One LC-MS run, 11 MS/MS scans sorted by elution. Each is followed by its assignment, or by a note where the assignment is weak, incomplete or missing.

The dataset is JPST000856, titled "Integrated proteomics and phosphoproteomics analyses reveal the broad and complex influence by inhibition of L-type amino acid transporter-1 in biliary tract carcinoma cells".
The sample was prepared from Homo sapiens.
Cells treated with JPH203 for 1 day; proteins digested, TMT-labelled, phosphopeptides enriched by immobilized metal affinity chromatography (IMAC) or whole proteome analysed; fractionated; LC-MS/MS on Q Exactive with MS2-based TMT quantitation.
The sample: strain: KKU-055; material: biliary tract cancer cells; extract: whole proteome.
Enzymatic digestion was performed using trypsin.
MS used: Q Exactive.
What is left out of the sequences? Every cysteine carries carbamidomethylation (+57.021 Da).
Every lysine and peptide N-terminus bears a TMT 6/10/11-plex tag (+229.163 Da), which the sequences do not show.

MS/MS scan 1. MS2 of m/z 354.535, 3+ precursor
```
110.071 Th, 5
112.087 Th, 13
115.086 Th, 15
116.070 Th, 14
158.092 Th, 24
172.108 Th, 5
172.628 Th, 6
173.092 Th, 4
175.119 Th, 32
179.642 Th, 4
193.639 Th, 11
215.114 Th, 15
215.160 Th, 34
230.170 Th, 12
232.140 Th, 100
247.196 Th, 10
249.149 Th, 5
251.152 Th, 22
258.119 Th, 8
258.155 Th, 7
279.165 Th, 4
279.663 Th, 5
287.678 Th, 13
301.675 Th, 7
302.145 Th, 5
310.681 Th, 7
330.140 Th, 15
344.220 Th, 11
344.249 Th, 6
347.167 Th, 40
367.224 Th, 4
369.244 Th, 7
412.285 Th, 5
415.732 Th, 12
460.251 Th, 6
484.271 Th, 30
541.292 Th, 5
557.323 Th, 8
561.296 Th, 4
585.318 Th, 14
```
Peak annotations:
- 175.119: y1 +R
- 232.140: y2 +G
- 347.167: y3 +N(deam)
- 460.251: y4 +I
- 561.296: y5 +T
- 193.639: b1++ +R
- 251.152: b2++ +D
- 301.675: b3++ +T
- 415.732: b5++ +IN(deam)
- 158.092: y1-NH3
- 215.114: y2-NH3
- 330.140: y3-NH3
- 484.271: b2-NH3
- 585.318: b3-NH3
- 112.087: immonium R-NH3
- 230.170: whole tag
Possible sequences:
  RDTIN(deam)GR - high, 99%
Modifications: deamidation on N5
Intensity explained: 64%
Taxon: Homo sapiens

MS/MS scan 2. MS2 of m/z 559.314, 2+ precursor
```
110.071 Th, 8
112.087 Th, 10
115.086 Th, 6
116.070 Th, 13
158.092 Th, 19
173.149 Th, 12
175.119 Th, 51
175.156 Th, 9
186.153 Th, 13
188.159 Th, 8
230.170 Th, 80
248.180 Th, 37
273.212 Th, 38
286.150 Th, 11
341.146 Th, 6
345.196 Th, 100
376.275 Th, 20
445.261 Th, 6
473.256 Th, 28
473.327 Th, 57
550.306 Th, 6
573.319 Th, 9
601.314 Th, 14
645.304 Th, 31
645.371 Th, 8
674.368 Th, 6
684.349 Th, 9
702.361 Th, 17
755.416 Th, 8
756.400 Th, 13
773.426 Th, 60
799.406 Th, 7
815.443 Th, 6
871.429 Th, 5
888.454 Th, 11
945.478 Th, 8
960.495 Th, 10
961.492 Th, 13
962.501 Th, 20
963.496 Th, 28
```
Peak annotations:
- 175.119: y1 +R
- 645.371: y6
- 773.426: y7 +Q
- 345.196: b1 +N(deam)
- 473.256: b2 +Q
- 601.314: b3 +Q
- 702.361: b4 +T
- 815.443: b5 +I
- 158.092: y1-NH3
- 286.150: y3-NH3
- 755.416: y7-H2O
- 756.400: y7-NH3
- 684.349: b4-H2O
- 445.261: a2
- 573.319: a3
- 674.368: a4
- 550.306: precursor-H2O++
- 112.087: immonium R-NH3
- 230.170: whole tag
Possible sequences:
  N(deam)QQTIGAR - high, 99%
Modifications: deamidation on N1
Intensity explained: 56%
Taxon: Homo sapiens

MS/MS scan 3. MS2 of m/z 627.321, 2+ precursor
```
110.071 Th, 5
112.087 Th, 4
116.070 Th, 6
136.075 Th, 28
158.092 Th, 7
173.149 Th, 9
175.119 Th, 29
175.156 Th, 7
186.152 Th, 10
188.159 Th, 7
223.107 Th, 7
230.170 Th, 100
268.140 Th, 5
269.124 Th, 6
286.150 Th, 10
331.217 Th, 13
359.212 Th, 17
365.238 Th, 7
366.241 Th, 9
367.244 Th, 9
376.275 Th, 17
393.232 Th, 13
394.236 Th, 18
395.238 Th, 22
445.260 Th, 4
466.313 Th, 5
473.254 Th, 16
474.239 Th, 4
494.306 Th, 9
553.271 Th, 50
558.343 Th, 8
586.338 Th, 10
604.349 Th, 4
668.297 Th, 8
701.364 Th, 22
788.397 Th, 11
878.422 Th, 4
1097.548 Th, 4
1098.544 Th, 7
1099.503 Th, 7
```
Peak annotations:
- 175.119: y1 +R
- 553.271: y4 +SYQ
- 668.297: y5 +N(deam)
- 359.212: b1 +E
- 473.254: b2 +N
- 586.338: b3 +L
- 701.364: b4 +N(deam)
- 788.397: b5 +S
- 158.092: y1-NH3
- 286.150: y2-NH3
- 331.217: a1
- 445.260: a2
- 558.343: a3
- 112.087: immonium R-NH3
- 136.075: immonium Y
- 230.170: whole tag
Possible sequences:
  ENLN(deam)SYQR - high, 99%
Modifications: deamidation on N4
Intensity explained: 63%
Taxon: Homo sapiens

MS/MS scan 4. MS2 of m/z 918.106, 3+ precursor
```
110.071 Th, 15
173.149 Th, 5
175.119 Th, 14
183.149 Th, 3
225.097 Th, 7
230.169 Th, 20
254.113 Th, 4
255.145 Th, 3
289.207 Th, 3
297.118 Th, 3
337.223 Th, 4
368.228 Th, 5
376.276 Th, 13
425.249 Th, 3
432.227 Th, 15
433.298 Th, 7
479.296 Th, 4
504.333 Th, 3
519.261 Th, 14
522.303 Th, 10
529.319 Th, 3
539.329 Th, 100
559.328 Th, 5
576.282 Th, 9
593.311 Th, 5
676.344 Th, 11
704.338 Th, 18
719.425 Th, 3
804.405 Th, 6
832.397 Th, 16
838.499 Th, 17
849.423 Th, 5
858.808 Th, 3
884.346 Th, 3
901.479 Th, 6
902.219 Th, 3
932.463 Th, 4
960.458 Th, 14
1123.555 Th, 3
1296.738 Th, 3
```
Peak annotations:
- 175.119: y1 +R
- 432.227: y3 +QE
- 519.261: y4 +S
- 576.282: y5 +G
- 704.338: y6 +Q
- 832.397: y7 +Q
- 960.458: y8 +Q
- 110.071: immonium H
Possible sequences:
  GHETTGHTY(ph)ERVLQQQGSQER at M+2 - very low, 25%
  GHETTGHT(ph)YERVLQQQGSQER at M+2 - very low, 20%
  GHET(ph)TGHTYERVLQQQGSQER at M+2 - very low, 15%
  GHETT(ph)GHTYERVLQQQGSQER at M+2 - very low, 15%
  other - very low, 25%

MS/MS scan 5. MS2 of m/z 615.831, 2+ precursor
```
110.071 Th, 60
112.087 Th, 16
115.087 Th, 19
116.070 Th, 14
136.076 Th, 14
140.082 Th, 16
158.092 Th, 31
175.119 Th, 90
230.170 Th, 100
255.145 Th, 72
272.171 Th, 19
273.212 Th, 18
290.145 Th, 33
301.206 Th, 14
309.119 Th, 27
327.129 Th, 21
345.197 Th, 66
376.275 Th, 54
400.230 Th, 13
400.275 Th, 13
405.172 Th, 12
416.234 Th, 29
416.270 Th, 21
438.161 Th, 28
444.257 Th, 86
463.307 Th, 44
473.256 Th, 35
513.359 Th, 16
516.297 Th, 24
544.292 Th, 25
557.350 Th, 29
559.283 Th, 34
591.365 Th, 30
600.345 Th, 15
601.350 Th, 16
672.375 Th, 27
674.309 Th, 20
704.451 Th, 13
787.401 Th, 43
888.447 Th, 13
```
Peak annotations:
- 175.119: y1 +R
- 272.171: y2 +P
- 559.283: y5 +DTA
- 674.309: y6 +N(deam)
- 345.197: b1 +D
- 557.350: b3 +VL
- 672.375: b4 +N(deam)
- 787.401: b5 +D
- 888.447: b6 +T
- 158.092: y1-NH3
- 255.145: y2-NH3
- 416.270: a2
- 112.087: immonium R-NH3
- 230.170: whole tag
Possible sequences:
  DVLN(deam)DTAPR - high, 98%
Modifications: deamidation on N4
Intensity explained: 46%
Taxon: Homo sapiens

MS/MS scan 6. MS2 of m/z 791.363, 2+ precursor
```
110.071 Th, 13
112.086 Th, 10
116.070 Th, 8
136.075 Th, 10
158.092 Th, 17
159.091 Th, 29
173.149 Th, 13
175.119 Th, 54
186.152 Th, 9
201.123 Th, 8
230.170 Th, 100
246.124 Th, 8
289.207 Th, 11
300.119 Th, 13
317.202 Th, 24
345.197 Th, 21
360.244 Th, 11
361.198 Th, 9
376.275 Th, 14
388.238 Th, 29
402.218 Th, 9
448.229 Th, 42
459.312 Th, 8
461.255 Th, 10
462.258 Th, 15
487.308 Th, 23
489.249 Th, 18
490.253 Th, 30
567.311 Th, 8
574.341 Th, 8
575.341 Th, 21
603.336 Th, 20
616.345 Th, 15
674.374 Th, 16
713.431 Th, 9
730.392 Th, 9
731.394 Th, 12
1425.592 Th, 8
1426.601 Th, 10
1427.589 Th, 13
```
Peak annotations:
- 175.119: y1 +R
- 361.198: y2 +W
- 448.229: y3 +S
- 317.202: b1 +S
- 388.238: b2 +A
- 487.308: b3 +V
- 616.345: b4 +E
- 730.392: b5 +N
- 158.092: y1-NH3
- 289.207: a1
- 360.244: a2
- 459.312: a3
- 112.086: immonium R-NH3
- 159.091: immonium W
- 230.170: whole tag
Possible sequences:
  SAVENCQ(deam)DSWR - fairly high, 90%
Modifications: deamidation on Q7
Intensity explained: 55%
Taxon: Homo sapiens

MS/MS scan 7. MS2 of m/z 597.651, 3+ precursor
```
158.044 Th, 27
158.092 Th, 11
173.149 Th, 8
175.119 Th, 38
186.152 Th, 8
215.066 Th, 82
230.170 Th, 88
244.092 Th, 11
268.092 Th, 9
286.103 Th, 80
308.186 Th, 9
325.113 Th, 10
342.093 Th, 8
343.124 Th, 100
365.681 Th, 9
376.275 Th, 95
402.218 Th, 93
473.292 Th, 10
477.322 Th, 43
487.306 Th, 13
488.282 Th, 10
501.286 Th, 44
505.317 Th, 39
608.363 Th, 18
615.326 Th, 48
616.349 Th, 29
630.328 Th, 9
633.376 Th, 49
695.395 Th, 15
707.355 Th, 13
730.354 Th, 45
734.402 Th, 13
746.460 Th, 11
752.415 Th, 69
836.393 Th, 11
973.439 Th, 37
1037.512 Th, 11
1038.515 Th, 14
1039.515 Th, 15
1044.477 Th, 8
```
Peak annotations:
- 376.275: y1 +K
- 505.317: y2 +E
- 633.376: y3 +Q
- 746.460: y4 +I
- 402.218: b2 +GD
- 501.286: b3 +V
- 615.326: b4 +N
- 730.354: b5 +D
- 973.439: b7 +QD
- 1044.477: b8 +A
- 487.306: y2-H2O
- 616.349: y3-NH3
- 308.186: y3-H2O++
- 473.292: a3
- 244.092: internal-DQ
- 230.170: whole tag
Possible sequences:
  GDVNDQDAIQEK at M+1 - high, 99%
Modifications: only the fixed ones
Intensity explained: 50%
Taxon: Homo sapiens

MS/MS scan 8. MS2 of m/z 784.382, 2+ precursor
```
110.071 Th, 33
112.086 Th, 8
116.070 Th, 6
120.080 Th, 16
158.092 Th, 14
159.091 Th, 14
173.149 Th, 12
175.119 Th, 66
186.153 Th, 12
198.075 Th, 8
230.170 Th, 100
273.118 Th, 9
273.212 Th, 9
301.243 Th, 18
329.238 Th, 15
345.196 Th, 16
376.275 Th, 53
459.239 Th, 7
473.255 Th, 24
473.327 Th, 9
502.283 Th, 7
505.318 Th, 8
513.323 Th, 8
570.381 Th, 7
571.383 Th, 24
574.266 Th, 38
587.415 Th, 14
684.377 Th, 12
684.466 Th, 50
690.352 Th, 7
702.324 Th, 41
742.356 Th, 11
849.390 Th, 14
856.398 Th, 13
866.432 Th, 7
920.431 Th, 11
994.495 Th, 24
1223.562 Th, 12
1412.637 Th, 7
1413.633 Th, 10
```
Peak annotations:
- 175.119: y1 +R
- 866.432: y8
- 994.495: y9 +Q
- 1223.562: y11 +NN(deam)
- 345.196: b1 +D
- 459.239: b2 +N
- 574.266: b3 +N(deam)
- 702.324: b4 +Q
- 849.390: b5 +F
- 920.431: b6 +A
- 158.092: y1-NH3
- 273.118: y2-NH3
- 112.086: immonium R-NH3
- 120.080: immonium F
- 230.170: whole tag
Possible sequences:
  DNN(deam)QFASASLDR - high, 99%
Modifications: deamidation on N3
Intensity explained: 49%
Taxon: Homo sapiens

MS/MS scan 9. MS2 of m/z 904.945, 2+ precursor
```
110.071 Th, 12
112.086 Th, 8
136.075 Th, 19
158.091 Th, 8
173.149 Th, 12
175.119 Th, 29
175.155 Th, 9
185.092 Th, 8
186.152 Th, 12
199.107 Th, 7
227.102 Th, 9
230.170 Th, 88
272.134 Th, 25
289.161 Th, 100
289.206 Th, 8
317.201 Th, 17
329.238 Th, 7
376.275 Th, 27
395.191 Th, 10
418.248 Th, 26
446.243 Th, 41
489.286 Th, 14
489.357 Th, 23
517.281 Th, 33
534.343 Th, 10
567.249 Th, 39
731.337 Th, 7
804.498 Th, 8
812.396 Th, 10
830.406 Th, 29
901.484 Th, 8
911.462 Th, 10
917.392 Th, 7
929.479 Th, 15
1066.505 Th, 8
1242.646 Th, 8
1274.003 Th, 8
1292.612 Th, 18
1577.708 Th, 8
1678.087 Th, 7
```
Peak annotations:
- 175.119: y1 +R
- 289.161: y2 +N
- 567.249: y4 +YN(deam)
- 1066.505: y9
- 1292.612: y11 +PE
- 317.201: b1 +S
- 446.243: b2 +E
- 517.281: b3 +A
- 830.406: b6 +PES
- 929.479: b7 +V
- 1242.646: b10 +VVD
- 158.091: y1-NH3
- 272.134: y2-NH3
- 812.396: b6-H2O
- 911.462: b7-H2O
- 289.206: a1
- 418.248: a2
- 489.286: a3
- 901.484: a7
- 199.107: internal-PE-CO
- 227.102: internal-PE
- 112.086: immonium R-NH3
- 136.075: immonium Y
- 230.170: whole tag
Possible sequences:
  SEAPESVVVDYN(deam)NR - high, 99%
Modifications: deamidation on N12
Intensity explained: 77%
Taxon: Homo sapiens

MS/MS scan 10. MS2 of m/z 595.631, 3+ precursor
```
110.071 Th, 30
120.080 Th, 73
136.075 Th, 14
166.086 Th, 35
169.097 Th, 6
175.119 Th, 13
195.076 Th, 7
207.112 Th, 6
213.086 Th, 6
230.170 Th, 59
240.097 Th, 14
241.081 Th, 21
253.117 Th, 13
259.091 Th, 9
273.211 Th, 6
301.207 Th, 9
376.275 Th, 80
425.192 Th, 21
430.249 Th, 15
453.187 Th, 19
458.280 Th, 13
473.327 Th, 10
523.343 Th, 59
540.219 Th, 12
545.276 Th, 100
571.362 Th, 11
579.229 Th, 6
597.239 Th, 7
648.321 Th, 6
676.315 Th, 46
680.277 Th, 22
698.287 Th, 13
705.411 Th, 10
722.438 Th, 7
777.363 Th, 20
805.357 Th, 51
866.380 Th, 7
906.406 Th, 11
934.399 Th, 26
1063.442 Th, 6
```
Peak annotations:
- 376.275: y1 +K
- 523.343: y2 +F
- 722.438: y4 +QA
- 301.207: b1 +A
- 430.249: b2 +E
- 545.276: b3 +D
- 676.315: b4 +M
- 805.357: b5 +E
- 934.399: b6 +E
- 1063.442: b7 +E
- 705.411: y4-NH3
- 273.211: a1
- 648.321: a4
- 777.363: a5
- 906.406: a6
- 241.081: internal-EE-H2O
- 259.091: internal-EE
- 120.080: immonium F
- 230.170: whole tag
Possible sequences:
  AEDMEEEQAFK - high, 99%
Modifications: only the fixed ones
Intensity explained: 69%
Taxon: Homo sapiens

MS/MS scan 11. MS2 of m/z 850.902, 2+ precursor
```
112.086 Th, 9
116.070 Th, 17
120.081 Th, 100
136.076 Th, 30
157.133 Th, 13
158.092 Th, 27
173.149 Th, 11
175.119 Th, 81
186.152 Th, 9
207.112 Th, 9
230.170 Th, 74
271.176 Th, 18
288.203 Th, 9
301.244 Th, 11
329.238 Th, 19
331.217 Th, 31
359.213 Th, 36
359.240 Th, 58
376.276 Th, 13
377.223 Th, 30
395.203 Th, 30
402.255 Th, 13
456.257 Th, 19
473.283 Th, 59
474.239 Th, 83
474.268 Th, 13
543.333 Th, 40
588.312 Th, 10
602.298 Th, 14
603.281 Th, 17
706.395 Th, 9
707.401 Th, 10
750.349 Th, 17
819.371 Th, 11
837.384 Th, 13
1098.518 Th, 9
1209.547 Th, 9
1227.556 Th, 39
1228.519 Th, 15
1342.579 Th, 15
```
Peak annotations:
- 175.119: y1 +R
- 288.203: y2 +I
- 359.240: y3 +A
- 473.283: y4 +N
- 588.312: y5 +D
- 1098.518: y9
- 1227.556: y10 +E
- 359.213: b1 +E
- 474.239: b2 +N(deam)
- 603.281: b3 +E
- 750.349: b4 +F
- 837.384: b5 +S
- 1228.519: b8 +FED
- 158.092: y1-NH3
- 271.176: y2-NH3
- 456.257: y4-NH3
- 1209.547: y10-H2O
- 819.371: b5-H2O
- 331.217: a1
- 112.086: immonium R-NH3
- 120.081: immonium F
- 230.170: whole tag
Possible sequences:
  EN(deam)EFSFEDNAIR - high, 99%
Modifications: deamidation on N2
Intensity explained: 71%